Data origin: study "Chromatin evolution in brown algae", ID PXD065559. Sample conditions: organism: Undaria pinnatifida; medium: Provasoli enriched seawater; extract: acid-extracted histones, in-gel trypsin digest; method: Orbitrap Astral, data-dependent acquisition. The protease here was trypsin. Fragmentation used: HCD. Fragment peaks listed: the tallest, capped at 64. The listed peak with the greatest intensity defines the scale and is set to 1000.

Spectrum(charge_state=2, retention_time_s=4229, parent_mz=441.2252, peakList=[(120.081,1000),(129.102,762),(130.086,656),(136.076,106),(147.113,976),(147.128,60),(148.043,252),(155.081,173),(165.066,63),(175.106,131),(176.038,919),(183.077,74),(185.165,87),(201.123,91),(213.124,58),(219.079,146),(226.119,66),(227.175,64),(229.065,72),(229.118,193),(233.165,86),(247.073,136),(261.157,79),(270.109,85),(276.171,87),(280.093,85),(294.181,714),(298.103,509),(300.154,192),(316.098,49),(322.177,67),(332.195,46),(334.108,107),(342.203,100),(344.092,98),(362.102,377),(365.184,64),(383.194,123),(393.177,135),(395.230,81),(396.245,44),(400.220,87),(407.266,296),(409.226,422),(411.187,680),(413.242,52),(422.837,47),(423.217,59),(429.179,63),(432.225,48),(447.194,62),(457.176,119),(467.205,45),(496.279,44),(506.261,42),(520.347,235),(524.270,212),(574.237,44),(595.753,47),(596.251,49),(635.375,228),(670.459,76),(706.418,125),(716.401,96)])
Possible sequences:
#1 [Formyl]-M[Oxidation]ADILFK (confidence 0.90)
PTMs: formylation on the N-terminus and oxidation on M1
Formula: C40H64N8O12S
Theoretical neutral mass: 880.4364 Da
Precursor mass error: -0.7 ppm
Order not shown by the fragments: none
Matched peaks: 147.113 [y1] | 294.181 [y2] | 407.266 [y3] | 520.347 [y4] | 635.375 [y5] | 706.418 [y6] | 176.038 [b1] | 247.073 [b2] | 362.102 [b3] | 129.102 [y1-H2O] | 130.086 [y1-NH3] | 276.171 [y2-H2O] | 183.077 [b2-CH4SO] | 229.065 [b2-H2O] | 298.103 [b3-CH4SO] | 344.092 [b3-H2O] | 411.187 [b4-CH4SO] | 457.176 [b4-H2O] | 524.270 [b5-CH4SO] | 148.043 [a1] | 219.079 [a2] | 334.108 [a3] | 409.226 [parent-CH4SO 2+] | 432.225 [parent-H2O 2+] | 201.123 [DI-CO internal] | 227.175 [IL internal] | 229.118 [DI internal] | 300.154 [ADI internal] | 342.203 [DIL internal] | 413.242 [ADIL internal] | 120.081 [immonium F]